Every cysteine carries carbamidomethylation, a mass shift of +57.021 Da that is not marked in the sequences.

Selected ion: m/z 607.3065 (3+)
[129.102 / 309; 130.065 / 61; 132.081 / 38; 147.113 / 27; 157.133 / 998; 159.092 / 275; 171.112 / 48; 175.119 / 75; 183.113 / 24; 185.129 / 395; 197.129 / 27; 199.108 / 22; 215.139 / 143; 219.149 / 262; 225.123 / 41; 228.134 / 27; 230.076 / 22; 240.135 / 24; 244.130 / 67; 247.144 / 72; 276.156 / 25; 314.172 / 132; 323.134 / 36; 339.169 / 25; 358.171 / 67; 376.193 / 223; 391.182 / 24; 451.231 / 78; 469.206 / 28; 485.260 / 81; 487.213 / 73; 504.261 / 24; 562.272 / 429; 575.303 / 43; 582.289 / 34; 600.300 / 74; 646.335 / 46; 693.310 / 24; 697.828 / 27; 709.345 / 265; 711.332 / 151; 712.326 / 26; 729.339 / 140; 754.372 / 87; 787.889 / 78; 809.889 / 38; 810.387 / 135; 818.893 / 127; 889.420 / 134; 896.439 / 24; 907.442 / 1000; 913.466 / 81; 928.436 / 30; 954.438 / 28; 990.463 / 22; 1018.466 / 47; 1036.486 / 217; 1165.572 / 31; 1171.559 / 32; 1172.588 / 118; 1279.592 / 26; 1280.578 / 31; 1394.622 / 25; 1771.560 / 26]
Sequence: AIELNDKEPTFWSNR - very high, 99%
Modifications: none
Chemical formula: C81H122N22O26
Calculated monoisotopic mass: 1818.8901 Da
Bonds covered: 9 of 14
Protein match: Serine/threonine-protein phosphatase (SMACR_04499, A0A8S9A1T8)
Position in protein: 34-48
Species: Sordaria macrospora
Neutral mass: 1818.898 Da
Order not fixed by the main ion series: A1-I2, L4-K7, S13-N14
Annotated peaks:
[129.102 / 309 none; 130.065 / 61 none; 132.081 / 38 none; 147.113 / 27 none; 157.133 / 998 a(2); 159.092 / 275 Imm-W; 171.112 / 48 internal PT-CO; 175.119 / 75 y(1); 183.113 / 24 none; 185.129 / 395 b(2); 197.129 / 27 none; 199.108 / 22 internal PT; 215.139 / 143 none; 219.149 / 262 none; 225.123 / 41 none; 228.134 / 27 internal LN; 230.076 / 22 internal ND; 240.135 / 24 none; 244.130 / 67 internal DK; 247.144 / 72 none; 276.156 / 25 none; 314.172 / 132 b(3); 323.134 / 36 none; 339.169 / 25 none; 358.171 / 67 internal NDK; 376.193 / 223 y(3); 391.182 / 24 none; 451.231 / 78 none; 469.206 / 28 none; 485.260 / 81 none; 487.213 / 73 internal NDKE; 504.261 / 24 none; 562.272 / 429 y(4); 575.303 / 43 none; 582.289 / 34 none; 600.300 / 74 none; 646.335 / 46 none; 693.310 / 24 none; 697.828 / 27 none; 709.345 / 265 y(5); 711.332 / 151 none; 712.326 / 26 none; 729.339 / 140 none; 754.372 / 87 none; 787.889 / 78 none; 809.889 / 38 none; 810.387 / 135 y(6); 818.893 / 127 none; 889.420 / 134 none; 896.439 / 24 b(8)-NH3; 907.442 / 1000 y(7); 913.466 / 81 b(8); 928.436 / 30 none; 954.438 / 28 none; 990.463 / 22 none; 1018.466 / 47 y(8)-H2O; 1036.486 / 217 y(8); 1165.572 / 31 none; 1171.559 / 32 none; 1172.588 / 118 none; 1279.592 / 26 none; 1280.578 / 31 none; 1394.622 / 25 none; 1771.560 / 26 none]

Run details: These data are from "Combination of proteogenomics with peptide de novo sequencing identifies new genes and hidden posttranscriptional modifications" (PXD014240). The sample under study is from Sordaria macrospora. Recorded for this sample: strain: R19027 (wild type); genotype: wild type; genome: PRJNA391581; material: mycelium; time: 7 days; medium: BMM liquid medium; method: trypsin digestion, pH 8. Protease for the digest: trypsin.